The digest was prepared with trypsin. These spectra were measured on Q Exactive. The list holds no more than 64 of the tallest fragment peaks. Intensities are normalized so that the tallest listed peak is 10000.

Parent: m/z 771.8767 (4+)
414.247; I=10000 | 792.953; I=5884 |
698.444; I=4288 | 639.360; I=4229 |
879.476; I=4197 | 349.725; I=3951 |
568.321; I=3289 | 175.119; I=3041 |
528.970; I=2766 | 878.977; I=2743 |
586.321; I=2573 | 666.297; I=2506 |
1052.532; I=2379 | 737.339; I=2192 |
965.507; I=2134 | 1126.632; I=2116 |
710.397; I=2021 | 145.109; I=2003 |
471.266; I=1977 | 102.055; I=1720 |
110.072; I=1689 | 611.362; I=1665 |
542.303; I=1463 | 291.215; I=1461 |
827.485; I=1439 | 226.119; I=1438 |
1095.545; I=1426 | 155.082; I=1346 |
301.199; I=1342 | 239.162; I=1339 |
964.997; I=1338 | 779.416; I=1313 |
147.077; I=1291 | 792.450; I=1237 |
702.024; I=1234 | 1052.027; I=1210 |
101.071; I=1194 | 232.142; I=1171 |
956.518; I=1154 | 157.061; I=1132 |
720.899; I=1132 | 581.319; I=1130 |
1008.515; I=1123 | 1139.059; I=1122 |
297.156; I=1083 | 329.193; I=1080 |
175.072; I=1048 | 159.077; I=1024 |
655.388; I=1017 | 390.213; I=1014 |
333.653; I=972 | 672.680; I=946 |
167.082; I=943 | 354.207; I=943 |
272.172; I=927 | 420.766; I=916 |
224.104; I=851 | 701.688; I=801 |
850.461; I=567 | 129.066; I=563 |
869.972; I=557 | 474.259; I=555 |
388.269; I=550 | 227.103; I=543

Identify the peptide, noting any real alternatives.
(+144.10)-SLS(+79.97)PGAASSSSGDGDGK(+144.10)EGLEEPK(+144.10)GPR, 98%

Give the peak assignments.
175.119,y1
272.172,y2
329.193,y3
301.199,y4(2+)
698.444,y5
349.725,y5(2+)
827.485,y6
414.247,y6(2+)
1126.632,y9
792.953,y12(2+)
528.970,y12(3+)
850.461,y13(2+)
878.977,y14(2+)
586.321,y14(3+)
964.997,y16(2+)
1008.515,y17(2+)
672.680,y17(3+)
1052.027,y18(2+)
701.688,y18(3+)
1095.545,y19(2+)
1139.059,y20(2+)
232.142,b1
666.297,b5
737.339,b6
869.972,y14-18(2+)
568.321,b5-98
639.360,b6-98
710.397,b7-98
101.071,int(GA-28)
129.066,int(GA)
147.077,int(SS-28)
155.082,int(PG)
157.061,int(SS-18)
159.077,int(AS)
175.072,int(SS)
226.119,int(PGA)
227.103,int(EP)
297.156,int(PGAA)
102.055,immonium E
145.109,tag ion
702.024,y18(3+) M+1
879.476,y14(2+) M+1
965.507,y16(2+) M+1
1052.532,y18(2+) M+1

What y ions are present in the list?
y1, y2, y3, y4, y5, y6, y9, y12, y13, y14, y16, y17, y18, y19 and y20.

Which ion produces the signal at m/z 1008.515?
m/z 1008.515, ion y17(2+), the last 17 residues (SGDGDGKEGLEEPKGPR), charge 2+.